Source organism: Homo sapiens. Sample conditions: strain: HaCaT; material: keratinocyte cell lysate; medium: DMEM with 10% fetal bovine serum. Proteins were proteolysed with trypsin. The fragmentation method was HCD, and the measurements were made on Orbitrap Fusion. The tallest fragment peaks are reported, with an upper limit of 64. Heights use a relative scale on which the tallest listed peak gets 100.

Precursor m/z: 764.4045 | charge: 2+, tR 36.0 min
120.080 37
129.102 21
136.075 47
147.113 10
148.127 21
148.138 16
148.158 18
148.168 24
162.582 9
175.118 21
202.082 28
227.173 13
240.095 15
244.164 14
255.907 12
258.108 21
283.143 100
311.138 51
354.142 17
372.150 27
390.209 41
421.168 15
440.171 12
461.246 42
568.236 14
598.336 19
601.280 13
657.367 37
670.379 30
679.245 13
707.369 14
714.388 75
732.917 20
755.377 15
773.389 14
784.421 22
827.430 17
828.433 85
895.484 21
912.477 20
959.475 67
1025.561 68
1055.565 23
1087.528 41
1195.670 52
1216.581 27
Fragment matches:
mz,ion
147.113,y1 +K
244.164,y2 +P
670.379,y6
784.421,y7 +N
912.477,y8 +Q
1025.561,y9 +I
202.082,b2 +NS
129.102,y1-H2O
372.150,b4-H2O
Sequence: NSSTIIQNPVETPK
Estimated probability: 99%
Chemical formula: C65H110N18O24
Monoisotopic mass: 1526.7940 Da
Matched intensity: 18%
Bonds covered: 7 of 13
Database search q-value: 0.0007
Order taken from the database: N1-S2, S3-I5, P9-T12
Likely interfering peptide: FYEQMNGPVAGASR/2 at m/z 763.86, with y1 175.118, b2 311.138, y4 390.209, y5 461.246, b4 568.236, y7 657.367, y8 714.388, y9 828.433, y10 959.475, y11 1087.528